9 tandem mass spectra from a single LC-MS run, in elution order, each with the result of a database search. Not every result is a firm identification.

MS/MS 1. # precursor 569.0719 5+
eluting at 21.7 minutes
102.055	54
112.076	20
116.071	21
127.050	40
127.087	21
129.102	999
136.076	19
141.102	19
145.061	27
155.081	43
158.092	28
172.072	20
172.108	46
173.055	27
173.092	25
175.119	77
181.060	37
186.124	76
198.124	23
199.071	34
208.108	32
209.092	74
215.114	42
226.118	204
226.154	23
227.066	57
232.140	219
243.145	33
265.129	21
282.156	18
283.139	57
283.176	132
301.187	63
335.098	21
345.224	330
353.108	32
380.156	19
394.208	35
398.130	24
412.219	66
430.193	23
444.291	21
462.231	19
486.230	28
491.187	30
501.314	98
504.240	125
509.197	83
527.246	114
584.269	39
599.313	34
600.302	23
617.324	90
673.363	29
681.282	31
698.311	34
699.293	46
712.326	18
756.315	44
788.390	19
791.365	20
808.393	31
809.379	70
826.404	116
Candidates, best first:
1. ASEWVQQVSGLMDGKGGGKDM[+15.9949]SAQATGK isolated at M+2 (speculative)
2. ASEWVQQVSGLMDGKGGGKDM[+15.9949]SAQ[+0.9840]ATGK isolated at M+1 (speculative)
Deamidation and a 13C precursor both add about 1 Da.
Precursor neutral mass: 2840.323 Da (M+2 peak)
Assignments (top candidate):
mz,ion
809.38,y8
129.10,y1-H2O
186.12,y2-H2O
791.37,y8-H2O
102.06,imm. E

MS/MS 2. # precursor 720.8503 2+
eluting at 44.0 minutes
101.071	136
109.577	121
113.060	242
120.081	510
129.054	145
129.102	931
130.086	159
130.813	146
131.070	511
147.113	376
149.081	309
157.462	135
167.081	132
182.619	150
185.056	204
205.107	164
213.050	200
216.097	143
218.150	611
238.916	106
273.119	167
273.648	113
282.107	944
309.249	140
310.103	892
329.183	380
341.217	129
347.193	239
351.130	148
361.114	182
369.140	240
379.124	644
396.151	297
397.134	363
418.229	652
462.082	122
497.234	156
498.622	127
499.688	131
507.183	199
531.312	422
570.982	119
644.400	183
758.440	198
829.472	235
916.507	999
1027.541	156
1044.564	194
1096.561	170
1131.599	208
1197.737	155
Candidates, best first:
1. D[-18.0106]DPSQSANLLAEAK (tentative)
2. DD[-18.0106]PSQSANLLAEAK (tentative)
Positional isomers that this scan does not fully resolve.
Protein match: Immunoglobulin G-binding protein A (spa, P38507)
Precursor neutral mass: 1439.686 Da
Assignments (top candidate):
mz,ion
147.11,y1 +K
218.15,y2 +A
347.19,y3 +E
418.23,y4 +A
531.31,y5 +L
644.40,y6 +L
758.44,y7 +N
829.47,y8 +A
916.51,y9 +S
1044.56,y10 +Q
1131.60,y11 +S
213.05,b2 +D[-18.0106]D
310.10,b3 +P
397.13,b4 +S
129.10,y1-H2O
130.09,y1-NH3
329.18,y3-H2O
1027.54,y10-NH3
379.12,b4-H2O
507.18,b5-H2O
185.06,a2
282.11,a3
369.14,a4
216.10,internal-SQ
273.12,internal-SAN
341.22,internal-NLL
101.07,imm. Q

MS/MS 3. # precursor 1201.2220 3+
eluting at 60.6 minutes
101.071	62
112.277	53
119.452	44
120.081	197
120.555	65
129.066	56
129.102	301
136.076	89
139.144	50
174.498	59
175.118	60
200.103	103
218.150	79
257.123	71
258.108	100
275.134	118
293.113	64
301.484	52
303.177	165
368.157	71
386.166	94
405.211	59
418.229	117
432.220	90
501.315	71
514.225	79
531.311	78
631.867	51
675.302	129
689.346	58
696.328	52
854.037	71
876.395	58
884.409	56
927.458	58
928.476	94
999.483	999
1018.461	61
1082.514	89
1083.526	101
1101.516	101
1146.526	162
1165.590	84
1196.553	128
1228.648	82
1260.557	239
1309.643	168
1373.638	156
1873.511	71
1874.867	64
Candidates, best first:
1. ADAQQNKFN[+0.9840]KDQQ[+0.9840]SAFYEILNM[+15.9949]PNLNEEQR (speculative)
2. ADAQQNKFN[+0.9840]KDQ[+0.9840]QSAFYEILNM[+15.9949]PNLNEEQR (speculative)
3. ADAQQN[+0.9840]KFNKDQQ[+0.9840]SAFYEILNM[+15.9949]PNLNEEQR (speculative)
4. ADAQQN[+0.9840]KFNKDQ[+0.9840]QSAFYEILNM[+15.9949]PNLNEEQR (speculative)
Positional isomers that this scan does not fully resolve.
Precursor neutral mass: 3600.644 Da
Assignments (top candidate):
mz,ion
175.12,y1 +R
303.18,y2 +Q
432.22,y3 +E
675.30,y5 +NE
999.48,y8 +PNL
1146.53,y9 +M[+15.9949]
1260.56,y10 +N
1373.64,y11 +L
258.11,b3 +ADA
386.17,b4 +Q
514.23,b5 +Q
1018.46,b9
1082.51,y9-CH4SO
1309.64,y11-CH4SO
368.16,b4-H2O
200.10,internal-AQ
257.12,internal-QQ
293.11,internal-YE
101.07,imm. Q
120.08,imm. F
136.08,imm. Y
1083.53,y9-CH4SO 13C

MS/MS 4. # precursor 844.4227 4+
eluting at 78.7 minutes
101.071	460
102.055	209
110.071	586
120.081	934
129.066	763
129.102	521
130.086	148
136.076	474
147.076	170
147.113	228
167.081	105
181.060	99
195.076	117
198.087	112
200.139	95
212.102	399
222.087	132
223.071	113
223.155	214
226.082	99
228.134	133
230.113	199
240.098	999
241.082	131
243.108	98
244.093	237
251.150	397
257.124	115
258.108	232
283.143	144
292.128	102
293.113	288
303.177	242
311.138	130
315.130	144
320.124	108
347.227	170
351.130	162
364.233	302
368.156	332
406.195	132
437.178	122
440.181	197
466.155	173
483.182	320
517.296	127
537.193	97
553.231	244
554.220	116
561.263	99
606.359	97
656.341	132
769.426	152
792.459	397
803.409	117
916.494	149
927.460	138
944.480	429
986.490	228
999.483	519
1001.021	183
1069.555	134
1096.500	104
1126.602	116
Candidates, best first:
1. EQQNAFYEILHLPNLNEEQRN[+0.9840]GFIQSLK isolated at M+1 (tentative)
2. EQQN[+0.9840]AFYEILHLPNLNEEQRN[+0.9840]GFIQSLK (speculative)
Deamidation and a 13C precursor both add about 1 Da.
Precursor neutral mass: 3373.662 Da (M+1 peak)
Assignments (top candidate):
mz,ion
147.11,y1 +K
347.23,y3 +SL
792.46,y7
944.48,y16^2
1001.02,y17^2 +L
1069.56,y18^2 +H
258.11,b2 +EQ
129.10,y1-H2O
130.09,y1-NH3
240.10,b2-H2O
241.08,b2-NH3
368.16,b3-H2O
483.18,b4-NH3
553.23,b5-H2O
554.22,b5-NH3
102.06,a1
230.11,a2
200.14,internal-NL-CO
212.10,internal-PN
223.16,internal-LH-CO
226.08,internal-NE-H2O
228.13,internal-NL
243.11,internal-QN
244.09,internal-NE
251.15,internal-LH
257.12,internal-QQ
283.14,internal-FY-CO
293.11,internal-YE
311.14,internal-FY
320.12,internal-N[+0.9840]GF
364.23,internal-ILH
406.20,internal-YEI
440.18,internal-FYE
101.07,imm. Q
110.07,imm. H
120.08,imm. F
136.08,imm. Y

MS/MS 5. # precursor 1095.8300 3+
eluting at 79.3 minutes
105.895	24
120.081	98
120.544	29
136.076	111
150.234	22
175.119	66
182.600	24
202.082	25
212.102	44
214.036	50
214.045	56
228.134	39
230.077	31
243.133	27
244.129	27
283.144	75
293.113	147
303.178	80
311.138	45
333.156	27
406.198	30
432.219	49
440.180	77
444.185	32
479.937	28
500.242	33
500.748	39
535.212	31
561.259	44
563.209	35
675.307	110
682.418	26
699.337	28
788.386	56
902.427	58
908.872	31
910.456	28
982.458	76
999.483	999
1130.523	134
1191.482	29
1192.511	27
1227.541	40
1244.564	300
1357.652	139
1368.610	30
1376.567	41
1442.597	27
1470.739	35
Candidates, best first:
1. ADN[+0.9840]NFN[+0.9840]KEQQNAFYEILNMPNLNEEQR (speculative)
2. ADNN[+0.9840]FN[+0.9840]KEQQNAFYEILNMPNLNEEQR (speculative)
3. ADN[+0.9840]NFNKEQQ[+0.9840]NAFYEILNMPNLNEEQR (speculative)
4. ADN[+0.9840]NFNKEQ[+0.9840]QNAFYEILNMPNLNEEQR (speculative)
Positional isomers that this scan does not fully resolve.
Precursor neutral mass: 3284.468 Da
Assignments (top candidate):
mz,ion
175.12,y1 +R
303.18,y2 +Q
432.22,y3 +E
561.26,y4 +E
675.31,y5 +N
788.39,y6 +L
902.43,y7 +N
999.48,y8 +P
500.24,y8^2
1130.52,y9 +M
1244.56,y10 +N
1357.65,y11 +L
1470.74,y12 +I
563.21,b5
1191.48,b10
1376.57,b12 +NA
1192.51,b20^2
982.46,y8-NH3
1227.54,y10-NH3
535.21,a5
202.08,internal-N[+0.9840]N-CO
212.10,internal-PN
228.13,internal-LN
230.08,internal-N[+0.9840]N
243.13,internal-EI
244.13,internal-N[+0.9840]K
283.14,internal-FY-CO
293.11,internal-YE
311.14,internal-FY
333.16,internal-NAF
406.20,internal-YEI
440.18,internal-FYE
120.08,imm. F
136.08,imm. Y
500.75,y8^2 13C

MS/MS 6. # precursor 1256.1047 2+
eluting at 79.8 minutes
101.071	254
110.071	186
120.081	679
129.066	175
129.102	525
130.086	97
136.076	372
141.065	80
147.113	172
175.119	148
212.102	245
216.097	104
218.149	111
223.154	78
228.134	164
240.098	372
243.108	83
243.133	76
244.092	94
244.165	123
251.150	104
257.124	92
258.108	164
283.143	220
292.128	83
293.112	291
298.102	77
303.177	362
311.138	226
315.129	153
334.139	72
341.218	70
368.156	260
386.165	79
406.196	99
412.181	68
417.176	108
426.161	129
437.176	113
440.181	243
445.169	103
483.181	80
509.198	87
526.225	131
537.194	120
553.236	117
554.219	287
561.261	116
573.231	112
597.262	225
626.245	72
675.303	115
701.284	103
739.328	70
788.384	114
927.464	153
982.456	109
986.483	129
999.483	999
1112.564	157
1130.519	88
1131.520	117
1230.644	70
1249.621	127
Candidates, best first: unidentified
Precursor neutral mass: 2510.195 Da

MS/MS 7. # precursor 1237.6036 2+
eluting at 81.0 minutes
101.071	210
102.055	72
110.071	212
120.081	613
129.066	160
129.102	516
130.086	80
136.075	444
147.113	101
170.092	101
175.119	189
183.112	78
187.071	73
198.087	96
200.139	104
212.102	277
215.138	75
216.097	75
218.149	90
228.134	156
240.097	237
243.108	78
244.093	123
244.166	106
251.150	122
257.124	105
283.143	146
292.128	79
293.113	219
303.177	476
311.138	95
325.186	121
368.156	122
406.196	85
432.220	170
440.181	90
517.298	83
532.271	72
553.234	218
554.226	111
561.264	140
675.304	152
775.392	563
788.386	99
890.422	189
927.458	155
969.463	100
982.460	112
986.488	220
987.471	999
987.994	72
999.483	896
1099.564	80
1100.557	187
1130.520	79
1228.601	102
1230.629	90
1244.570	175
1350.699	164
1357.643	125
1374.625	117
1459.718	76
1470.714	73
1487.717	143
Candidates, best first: no confident match
Precursor neutral mass: 2473.193 Da

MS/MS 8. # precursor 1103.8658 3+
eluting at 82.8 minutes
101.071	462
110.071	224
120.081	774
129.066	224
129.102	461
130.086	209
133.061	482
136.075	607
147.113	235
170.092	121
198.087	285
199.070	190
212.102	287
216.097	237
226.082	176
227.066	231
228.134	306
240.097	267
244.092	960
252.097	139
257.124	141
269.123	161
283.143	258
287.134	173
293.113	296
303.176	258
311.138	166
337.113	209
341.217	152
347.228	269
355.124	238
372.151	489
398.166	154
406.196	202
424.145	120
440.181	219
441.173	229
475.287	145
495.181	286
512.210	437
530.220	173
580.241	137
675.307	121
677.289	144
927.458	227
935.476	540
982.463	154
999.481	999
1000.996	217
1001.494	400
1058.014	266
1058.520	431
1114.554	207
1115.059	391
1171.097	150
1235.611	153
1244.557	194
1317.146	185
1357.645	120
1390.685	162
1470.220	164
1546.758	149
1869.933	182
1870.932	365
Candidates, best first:
1. DQQSAFYEILNMPN[-17.0265]LNEEQRNGFIQSLK (speculative)
2. DQQSAFYEILNMPNLNEEQRN[-17.0265]GFIQSLK (speculative)
3. DQQSAFYEILNMPNLN[-17.0265]EEQRNGFIQSLK (speculative)
4. DQQSAFYEILNMPNLNEEQ[-17.0265]RNGFIQSLK (speculative)
Positional isomers that this scan does not fully resolve.
Precursor neutral mass: 3308.576 Da
Assignments (top candidate):
mz,ion
147.11,y1 +K
347.23,y3 +SL
475.29,y4 +Q
1869.93,y16
935.48,y16^2
1001.00,y17^2 +M
1058.01,y18^2 +N
1114.55,y19^2 +L
1171.10,y20^2 +I
1235.61,y21^2 +E
1317.15,y22^2 +Y
1390.69,y23^2 +F
244.09,b2 +DQ
372.15,b3 +Q
530.22,b5 +SA
677.29,b6 +F
129.10,y1-H2O
130.09,y1-NH3
226.08,b2-H2O
227.07,b2-NH3
355.12,b3-NH3
441.17,b4-H2O
512.21,b5-H2O
216.10,a2
228.13,internal-LN
257.12,internal-QQ
269.12,internal-QSA-H2O
283.14,internal-FY-CO
287.13,internal-QSA
293.11,internal-YE
311.14,internal-FY
341.22,internal-ILN
406.20,internal-YEI
440.18,internal-FYE
101.07,imm. Q
120.08,imm. F
136.08,imm. Y
1001.49,y17^2 13C
1058.52,y18^2 13C
1115.06,y19^2 13C
1870.93,y16 13C

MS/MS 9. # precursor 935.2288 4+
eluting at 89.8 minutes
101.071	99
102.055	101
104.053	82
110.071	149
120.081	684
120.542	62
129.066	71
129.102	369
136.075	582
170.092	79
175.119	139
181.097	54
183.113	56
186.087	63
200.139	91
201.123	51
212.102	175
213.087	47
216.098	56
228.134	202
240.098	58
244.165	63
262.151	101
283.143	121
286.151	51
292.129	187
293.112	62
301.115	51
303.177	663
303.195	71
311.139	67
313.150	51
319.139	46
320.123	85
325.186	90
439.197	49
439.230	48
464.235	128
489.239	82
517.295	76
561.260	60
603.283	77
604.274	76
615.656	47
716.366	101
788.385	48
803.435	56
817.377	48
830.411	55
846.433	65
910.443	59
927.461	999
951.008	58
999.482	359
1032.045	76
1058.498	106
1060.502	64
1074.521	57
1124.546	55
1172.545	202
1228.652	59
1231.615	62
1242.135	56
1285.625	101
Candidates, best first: none found
Precursor neutral mass: 3736.886 Da

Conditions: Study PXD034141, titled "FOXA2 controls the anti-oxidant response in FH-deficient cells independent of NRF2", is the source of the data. The sample was prepared from Mus musculus. Experimental condition: strain: Fh1-/- clone 1 cell line; material: cells; genotype: Fh1 knockout; treatment: normal IgG pull-down; time: 48 hours culture; extract: RIME immunoprecipitation, on-bead tryptic digest. Proteins were proteolysed with trypsin. How were the spectra acquired? On Q Exactive HF, using HCD.